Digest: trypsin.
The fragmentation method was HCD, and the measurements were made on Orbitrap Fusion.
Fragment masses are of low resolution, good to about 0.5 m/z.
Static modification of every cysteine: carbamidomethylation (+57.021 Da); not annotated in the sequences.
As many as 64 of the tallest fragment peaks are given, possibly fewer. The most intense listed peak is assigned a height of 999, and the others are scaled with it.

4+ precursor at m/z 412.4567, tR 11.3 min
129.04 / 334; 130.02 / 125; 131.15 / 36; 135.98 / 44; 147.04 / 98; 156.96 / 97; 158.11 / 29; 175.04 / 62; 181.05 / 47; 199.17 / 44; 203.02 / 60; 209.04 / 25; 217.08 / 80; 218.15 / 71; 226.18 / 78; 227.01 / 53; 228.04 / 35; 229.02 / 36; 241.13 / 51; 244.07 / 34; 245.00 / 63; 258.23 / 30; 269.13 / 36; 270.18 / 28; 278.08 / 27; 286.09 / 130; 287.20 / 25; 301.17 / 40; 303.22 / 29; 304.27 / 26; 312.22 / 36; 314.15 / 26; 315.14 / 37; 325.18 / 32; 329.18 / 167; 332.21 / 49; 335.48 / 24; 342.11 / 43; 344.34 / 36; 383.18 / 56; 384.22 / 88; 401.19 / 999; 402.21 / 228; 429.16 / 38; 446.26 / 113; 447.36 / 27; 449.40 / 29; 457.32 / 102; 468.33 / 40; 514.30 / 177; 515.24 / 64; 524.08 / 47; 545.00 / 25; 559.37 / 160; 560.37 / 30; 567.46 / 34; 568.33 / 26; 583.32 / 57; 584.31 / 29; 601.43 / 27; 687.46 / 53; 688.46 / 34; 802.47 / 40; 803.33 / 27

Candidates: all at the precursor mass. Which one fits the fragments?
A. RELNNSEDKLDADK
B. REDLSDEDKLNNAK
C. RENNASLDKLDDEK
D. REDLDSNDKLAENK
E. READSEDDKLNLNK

Which one? B, REDLSDEDKLNNAK. The number of matched b and y ions is 8 for A, 16 for B, 4 for C, 8 for D and 14 for E.

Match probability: 99%
Explained peaks: 147.04: y1, 332.21: y3, 446.26: y4, 559.37: y5, 687.46: y6, 802.47: y7, 286.09: b2, 401.19: b3, 514.30: b4, 315.14: y3-NH3, 457.32: y8-H2O 2+, 269.13: b2-NH3, 383.18: b3-H2O, 384.22: b3-NH3, 583.32: b5-H2O, 129.04: a1 or y1-H2O, 402.21: b3 isotope, 447.36: y4 isotope, 515.24: b4 isotope, 560.37: y5 isotope, 803.33: y7 isotope